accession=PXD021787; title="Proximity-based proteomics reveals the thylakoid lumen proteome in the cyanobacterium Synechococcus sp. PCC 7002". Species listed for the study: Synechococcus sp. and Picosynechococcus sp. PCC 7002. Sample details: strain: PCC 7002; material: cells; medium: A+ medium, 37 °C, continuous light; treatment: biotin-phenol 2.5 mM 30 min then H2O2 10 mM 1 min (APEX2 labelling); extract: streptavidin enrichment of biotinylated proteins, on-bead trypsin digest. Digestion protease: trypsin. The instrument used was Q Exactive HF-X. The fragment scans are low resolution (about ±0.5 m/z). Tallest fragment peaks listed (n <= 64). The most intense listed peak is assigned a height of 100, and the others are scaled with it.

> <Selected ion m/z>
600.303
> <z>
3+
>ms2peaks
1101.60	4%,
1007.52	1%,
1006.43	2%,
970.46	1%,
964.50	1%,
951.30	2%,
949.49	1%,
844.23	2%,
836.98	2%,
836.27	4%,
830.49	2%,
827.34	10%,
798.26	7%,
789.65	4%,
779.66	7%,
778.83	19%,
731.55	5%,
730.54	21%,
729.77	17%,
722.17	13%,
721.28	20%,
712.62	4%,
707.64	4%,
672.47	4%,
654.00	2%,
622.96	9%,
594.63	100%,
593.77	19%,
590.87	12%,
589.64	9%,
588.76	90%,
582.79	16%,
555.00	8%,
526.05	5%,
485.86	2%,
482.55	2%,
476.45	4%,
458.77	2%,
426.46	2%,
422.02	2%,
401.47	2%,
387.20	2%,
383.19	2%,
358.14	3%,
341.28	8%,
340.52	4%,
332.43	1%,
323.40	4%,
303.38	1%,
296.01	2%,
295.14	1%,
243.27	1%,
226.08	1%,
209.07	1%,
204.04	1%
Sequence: NKDHANIGTVGHVDHGK (prob. 0.99)
Modified residues: none
Chemical formula: C75H119N27O25
Calculated mass: 1797.8870 Da
Share of listed intensity explained: 41%
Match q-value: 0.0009
From protein: Elongation factor Tu (tuf, B1XI63)
Residues: 9-25
Measured neutral mass: 1797.887 Da
Order not fixed by the main ion series: N1-K2, H4-I7, G11-H12
Fragment assignments:
* 341.28 = y3
* 358.14 = b3
* 476.45 = b9^2
* 526.05 = b10^2
* 594.63 = precursor-18^3
* 622.96 = b12^2
* 672.47 = b13^2
* 729.77 = b14^2
* 778.83 = y15^2
* 798.26 = b15^2
* 827.34 = b16^2
* 949.49 = y9
* 1006.43 = y10
* 1007.52 = y10 13C
* 1101.60 = y11-18